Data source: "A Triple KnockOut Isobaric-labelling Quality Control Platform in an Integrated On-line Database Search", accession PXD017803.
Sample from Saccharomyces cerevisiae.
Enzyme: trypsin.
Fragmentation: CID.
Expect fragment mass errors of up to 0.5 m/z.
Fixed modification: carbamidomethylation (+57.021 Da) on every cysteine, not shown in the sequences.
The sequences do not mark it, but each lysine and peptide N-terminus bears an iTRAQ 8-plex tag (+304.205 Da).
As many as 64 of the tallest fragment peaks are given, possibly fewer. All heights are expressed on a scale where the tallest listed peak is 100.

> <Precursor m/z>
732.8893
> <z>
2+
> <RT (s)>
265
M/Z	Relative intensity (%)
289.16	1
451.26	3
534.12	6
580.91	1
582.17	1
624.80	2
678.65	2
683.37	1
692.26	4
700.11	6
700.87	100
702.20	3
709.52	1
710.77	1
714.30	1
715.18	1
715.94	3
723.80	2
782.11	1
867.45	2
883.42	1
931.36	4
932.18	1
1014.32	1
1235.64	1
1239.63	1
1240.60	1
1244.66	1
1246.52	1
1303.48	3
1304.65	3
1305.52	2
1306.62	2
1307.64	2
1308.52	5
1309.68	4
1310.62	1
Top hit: NDM[+15.9949]TTMK, fairly confident
Modified residues: oxidation on M3
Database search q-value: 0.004
From protein: SRP-independent targeting protein 3 (PHO88, P38264)
Position in protein: 58-64
Organism: Saccharomyces cerevisiae
Residues the ladder does not order: N1-D2, M3-M6
Peaks accounted for:
y1 +K: 451.26
y5: 931.36
b2 +ND: 534.12
precursor-H2O 2+: 723.80
y5 M+1: 932.18